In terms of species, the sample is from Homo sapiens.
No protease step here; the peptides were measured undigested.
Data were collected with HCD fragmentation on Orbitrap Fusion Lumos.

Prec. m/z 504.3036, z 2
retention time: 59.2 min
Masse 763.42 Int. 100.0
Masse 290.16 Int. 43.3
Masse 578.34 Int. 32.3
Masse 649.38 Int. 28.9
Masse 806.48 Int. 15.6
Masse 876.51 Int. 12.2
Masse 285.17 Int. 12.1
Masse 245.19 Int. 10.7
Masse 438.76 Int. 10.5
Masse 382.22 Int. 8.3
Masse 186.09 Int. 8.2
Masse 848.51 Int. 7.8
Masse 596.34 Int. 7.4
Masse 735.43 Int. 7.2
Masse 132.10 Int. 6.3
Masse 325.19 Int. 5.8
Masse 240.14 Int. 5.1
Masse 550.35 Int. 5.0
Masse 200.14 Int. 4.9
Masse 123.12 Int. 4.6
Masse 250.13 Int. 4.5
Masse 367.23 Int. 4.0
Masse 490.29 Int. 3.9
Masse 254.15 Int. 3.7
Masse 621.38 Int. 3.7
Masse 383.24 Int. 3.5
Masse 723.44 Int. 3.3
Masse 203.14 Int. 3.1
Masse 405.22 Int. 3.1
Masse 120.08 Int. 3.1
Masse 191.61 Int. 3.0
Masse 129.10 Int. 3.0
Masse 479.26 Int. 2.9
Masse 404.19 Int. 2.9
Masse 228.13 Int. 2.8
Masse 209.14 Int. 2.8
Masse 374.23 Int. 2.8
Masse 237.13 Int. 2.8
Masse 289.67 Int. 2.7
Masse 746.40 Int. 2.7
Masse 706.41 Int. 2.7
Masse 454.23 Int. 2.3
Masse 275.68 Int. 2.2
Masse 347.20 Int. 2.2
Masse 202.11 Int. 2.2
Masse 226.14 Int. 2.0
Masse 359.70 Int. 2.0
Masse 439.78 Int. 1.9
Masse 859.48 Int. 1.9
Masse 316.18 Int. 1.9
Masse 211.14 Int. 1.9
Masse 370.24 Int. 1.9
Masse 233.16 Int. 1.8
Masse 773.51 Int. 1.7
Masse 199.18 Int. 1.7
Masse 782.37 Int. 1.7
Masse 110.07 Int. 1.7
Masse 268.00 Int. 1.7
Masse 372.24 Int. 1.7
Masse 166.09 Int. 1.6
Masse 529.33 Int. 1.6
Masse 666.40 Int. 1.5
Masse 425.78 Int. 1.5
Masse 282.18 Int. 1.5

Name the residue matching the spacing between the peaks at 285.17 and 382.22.
Spacing 97.05 -> proline (P), residue mass 97.05.

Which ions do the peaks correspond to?
132.10 → y1
245.19 → y2
529.33 → y5
723.44 → y7
285.17 → b2
382.22 → b3
240.14 → b4²⁺
578.34 → b5
289.67 → b5²⁺
649.38 → b6
325.19 → b6²⁺
763.42 → b7
876.51 → b8
438.76 → b8²⁺
706.41 → y7-NH3
859.48 → b8-NH3
550.35 → a5
621.38 → a6
735.43 → a7
848.51 → a8
186.09 → int(AN)
200.14 → int(NL-CO)
228.13 → int(NL)
479.26 → int(PPVAN)

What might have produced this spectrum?
RQPPVANLI (99%)

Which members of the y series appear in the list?
y1, y2, y5 and y7.

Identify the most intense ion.
The signal at m/z 763.42 is annotated b7: the first 7 residues (RQPPVAN), charge 1+.